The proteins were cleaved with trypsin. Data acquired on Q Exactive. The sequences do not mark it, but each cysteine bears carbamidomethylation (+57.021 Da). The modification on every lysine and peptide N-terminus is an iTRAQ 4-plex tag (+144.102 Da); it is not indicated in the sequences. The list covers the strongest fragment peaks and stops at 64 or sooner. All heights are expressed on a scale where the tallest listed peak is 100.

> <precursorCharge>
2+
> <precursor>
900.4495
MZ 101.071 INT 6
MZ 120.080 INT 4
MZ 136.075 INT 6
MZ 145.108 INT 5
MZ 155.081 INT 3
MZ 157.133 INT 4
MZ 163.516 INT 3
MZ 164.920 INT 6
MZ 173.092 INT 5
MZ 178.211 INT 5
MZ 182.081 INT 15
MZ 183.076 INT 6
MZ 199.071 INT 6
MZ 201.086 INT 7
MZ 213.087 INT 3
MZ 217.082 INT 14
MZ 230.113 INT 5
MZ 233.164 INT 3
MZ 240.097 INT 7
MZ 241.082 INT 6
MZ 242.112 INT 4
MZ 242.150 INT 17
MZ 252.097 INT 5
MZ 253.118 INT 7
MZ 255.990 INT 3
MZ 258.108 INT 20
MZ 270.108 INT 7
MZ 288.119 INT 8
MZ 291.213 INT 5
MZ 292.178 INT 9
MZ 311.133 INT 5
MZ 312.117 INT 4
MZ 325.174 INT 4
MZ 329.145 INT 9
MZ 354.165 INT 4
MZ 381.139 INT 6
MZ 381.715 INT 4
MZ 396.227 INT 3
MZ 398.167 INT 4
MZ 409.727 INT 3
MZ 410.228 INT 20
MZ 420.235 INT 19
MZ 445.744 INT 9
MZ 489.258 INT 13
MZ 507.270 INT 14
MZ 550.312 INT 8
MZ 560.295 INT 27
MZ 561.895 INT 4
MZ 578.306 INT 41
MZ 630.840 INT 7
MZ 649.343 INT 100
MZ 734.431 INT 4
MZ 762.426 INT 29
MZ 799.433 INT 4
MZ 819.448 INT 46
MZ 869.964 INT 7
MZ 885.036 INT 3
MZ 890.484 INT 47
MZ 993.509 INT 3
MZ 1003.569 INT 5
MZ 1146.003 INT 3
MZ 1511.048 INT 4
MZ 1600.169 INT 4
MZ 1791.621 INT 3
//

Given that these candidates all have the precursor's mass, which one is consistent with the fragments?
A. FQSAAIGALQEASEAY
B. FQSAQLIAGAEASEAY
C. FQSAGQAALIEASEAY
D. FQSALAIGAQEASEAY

Candidate A.

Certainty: very strong
Assignments: imm. Q (101.07), imm. F (120.08), imm. Y (136.08), whole tag (145.11), internal EA-CO (173.09), y1 (182.08), internal EA-H2O (183.08), internal SE-H2O (199.07), internal EA (201.09), internal SE (217.08), internal SAA (230.11), internal QE-H2O (240.10), internal LQ (242.15), y2 (253.12), internal QE (258.11), internal EAS-H2O (270.11), internal EAS (288.12), b1 (292.18), internal QEA-H2O (311.13), internal QEA (329.15), b2 (420.24), b3-H2O (489.26), b3 (507.27), a4 (550.31), b4-H2O (560.30), b4 (578.31), b5 (649.34), a6 (734.43), b6 (762.43), b7 (819.45), b8 (890.48), b9 (1003.57)